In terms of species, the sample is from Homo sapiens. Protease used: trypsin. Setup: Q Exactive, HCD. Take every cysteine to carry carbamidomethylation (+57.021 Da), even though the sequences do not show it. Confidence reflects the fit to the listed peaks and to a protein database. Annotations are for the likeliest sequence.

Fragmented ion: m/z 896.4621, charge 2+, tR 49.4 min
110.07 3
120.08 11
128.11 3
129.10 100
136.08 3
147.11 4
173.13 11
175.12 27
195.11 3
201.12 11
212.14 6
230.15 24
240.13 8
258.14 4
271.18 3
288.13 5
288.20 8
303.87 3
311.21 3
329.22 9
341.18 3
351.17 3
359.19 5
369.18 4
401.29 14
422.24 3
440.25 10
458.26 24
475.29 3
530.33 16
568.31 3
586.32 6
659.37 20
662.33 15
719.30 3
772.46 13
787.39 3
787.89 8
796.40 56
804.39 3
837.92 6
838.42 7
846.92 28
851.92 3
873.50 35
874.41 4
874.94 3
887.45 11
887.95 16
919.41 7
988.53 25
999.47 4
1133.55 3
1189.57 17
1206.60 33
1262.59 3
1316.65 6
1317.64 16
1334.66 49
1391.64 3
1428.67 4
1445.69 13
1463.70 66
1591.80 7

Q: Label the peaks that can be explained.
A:
y(1) +R	175.12
y(2) +I	288.20
y(3) +L	401.29
y(4) +E	530.33
y(5) +E	659.37
y(6) +I	772.46
y(7) +T	873.50
y(8) +D	988.53
y(9) +W(diox)	1206.60
y(10) +Q	1334.66
y(11) +E	1463.70
y(12) +K	1591.80
y(12) 2+	796.40
y(13) 2+ +T	846.92
b(2) +VT	201.12
b(3) +K	329.22
b(4) +E	458.26
b(5) +Q	586.32
b(6) +W(diox)	804.39
b(7) +D	919.41
b(9) +TI	1133.55
b(10) +E	1262.59
b(11) +E	1391.64
y(2)-NH3	271.18
y(9)-NH3	1189.57
y(10)-H2O	1316.65
y(10)-NH3	1317.64
y(11)-H2O	1445.69
y(12)-H2O 2+	787.39
y(12)-NH3 2+	787.89
y(13)-H2O 2+	837.92
y(13)-NH3 2+	838.42
b(3)-H2O	311.21
b(4)-H2O	440.25
b(5)-H2O	568.31
a(2)	173.13
p-H2O 2+	887.45
p-NH3 2+	887.95
internal TK-H2O	212.14
internal TK	230.15
internal KE-H2O	240.13
internal KE	258.14
internal TKE-H2O	341.18
internal TKE	359.19

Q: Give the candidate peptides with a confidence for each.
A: VTKEQW(diox)DTIEELIR - 90%

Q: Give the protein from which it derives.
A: 2,4-dienoyl-CoA reductase [(3E)-enoyl-CoA-producing], mitochondrial (DECR1, Q16698), residues 317 to 330.

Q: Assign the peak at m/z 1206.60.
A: At m/z 1206.60: y(9), corresponding to the last 9 residues (WDTIEELIR), charge 1+.

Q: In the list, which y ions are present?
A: y1, y2, y3, y4, y5, y6, y7, y8, y9, y10, y11, y12 and y13.